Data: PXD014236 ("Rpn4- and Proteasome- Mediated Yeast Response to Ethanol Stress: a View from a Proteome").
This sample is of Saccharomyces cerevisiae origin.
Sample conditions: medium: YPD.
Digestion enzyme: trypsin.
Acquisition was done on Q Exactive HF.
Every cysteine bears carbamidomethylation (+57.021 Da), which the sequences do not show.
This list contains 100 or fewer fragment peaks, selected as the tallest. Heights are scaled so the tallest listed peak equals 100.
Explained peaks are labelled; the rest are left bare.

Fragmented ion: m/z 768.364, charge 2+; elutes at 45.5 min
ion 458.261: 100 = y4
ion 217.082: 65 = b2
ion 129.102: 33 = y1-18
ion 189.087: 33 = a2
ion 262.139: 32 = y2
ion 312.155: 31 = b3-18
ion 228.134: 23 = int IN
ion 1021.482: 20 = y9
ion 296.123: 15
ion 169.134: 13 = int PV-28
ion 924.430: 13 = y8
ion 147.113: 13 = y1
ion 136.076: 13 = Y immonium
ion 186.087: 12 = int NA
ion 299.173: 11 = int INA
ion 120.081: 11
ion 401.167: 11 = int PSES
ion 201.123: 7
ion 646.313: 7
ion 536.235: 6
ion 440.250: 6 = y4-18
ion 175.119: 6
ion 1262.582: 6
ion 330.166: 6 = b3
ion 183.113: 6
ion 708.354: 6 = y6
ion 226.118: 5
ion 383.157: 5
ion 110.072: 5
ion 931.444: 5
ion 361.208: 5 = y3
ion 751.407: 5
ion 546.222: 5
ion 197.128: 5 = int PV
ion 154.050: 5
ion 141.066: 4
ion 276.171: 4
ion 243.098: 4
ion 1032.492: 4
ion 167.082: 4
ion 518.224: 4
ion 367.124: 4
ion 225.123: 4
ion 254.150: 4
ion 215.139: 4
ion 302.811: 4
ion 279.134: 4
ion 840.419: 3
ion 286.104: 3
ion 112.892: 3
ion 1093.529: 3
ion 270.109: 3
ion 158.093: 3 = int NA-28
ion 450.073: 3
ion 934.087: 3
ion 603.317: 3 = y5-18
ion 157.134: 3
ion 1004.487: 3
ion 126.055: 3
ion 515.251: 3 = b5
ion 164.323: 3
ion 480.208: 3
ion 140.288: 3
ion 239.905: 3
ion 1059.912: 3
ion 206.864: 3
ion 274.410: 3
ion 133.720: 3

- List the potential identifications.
  SEINAPSESYPVDK - 99%

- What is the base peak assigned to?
  The identity of the m/z 458.261 peak is y4: the last 4 residues (PVDK), charge 1+.

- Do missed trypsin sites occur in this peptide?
  No missed sites.